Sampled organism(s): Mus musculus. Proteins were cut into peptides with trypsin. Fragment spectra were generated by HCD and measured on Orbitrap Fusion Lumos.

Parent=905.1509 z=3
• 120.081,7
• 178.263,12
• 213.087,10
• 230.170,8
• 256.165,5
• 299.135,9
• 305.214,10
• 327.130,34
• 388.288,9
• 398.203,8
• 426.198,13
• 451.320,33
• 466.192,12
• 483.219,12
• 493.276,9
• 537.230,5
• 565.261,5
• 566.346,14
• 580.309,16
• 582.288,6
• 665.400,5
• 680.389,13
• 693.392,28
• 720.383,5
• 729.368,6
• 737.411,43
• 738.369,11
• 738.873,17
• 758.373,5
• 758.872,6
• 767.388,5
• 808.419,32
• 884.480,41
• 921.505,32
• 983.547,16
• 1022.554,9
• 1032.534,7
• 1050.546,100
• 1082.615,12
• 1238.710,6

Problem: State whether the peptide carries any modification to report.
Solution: Yes, report a TMTpro tag on the N-terminus, deamidation on N5 and a TMTpro tag on K20.

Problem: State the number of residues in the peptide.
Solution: Peptide length = 20 residues.

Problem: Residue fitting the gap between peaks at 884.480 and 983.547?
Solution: The spacing of 99.067 matches valine (V), whose residue mass is 99.068.

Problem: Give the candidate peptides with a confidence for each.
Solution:
* [TMTpro]-GMSLN[Deamidated]LEPDNVGVVVFGNDK[TMTpro] (prob. 0.99)

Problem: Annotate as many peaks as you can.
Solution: 120.08 imm(F), 213.09 int(PD), 256.17 int(VGV), 305.21 intact tag, 327.13 int(PDN), 426.20 int(PDNV), 451.32 y1, 483.22 int(PDNVG), 493.28 b2, 566.35 y2, 580.31 b3, 582.29 int(PDNVGV), 665.40 a4, 680.39 y3, 693.39 b4, 720.38 y4-NH3, 737.41 y4, 808.42 b5, 884.48 y5, 921.51 b6, 983.55 y6, 1022.55 a7, 1032.53 b7-H2O, 1050.55 b7, 1082.62 y7, 1238.71 y9

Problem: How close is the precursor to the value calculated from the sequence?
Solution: By calculation the m/z is 905.1503, which means an error of +0.7 ppm.

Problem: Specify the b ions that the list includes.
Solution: b2, b3, b4, b5, b6 and b7.

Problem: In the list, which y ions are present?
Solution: y1, y2, y3, y4, y5, y6, y7 and y9.

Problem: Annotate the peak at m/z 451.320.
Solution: The signal at m/z 451.320 corresponds to y1, namely the last residue (K), charge 1+.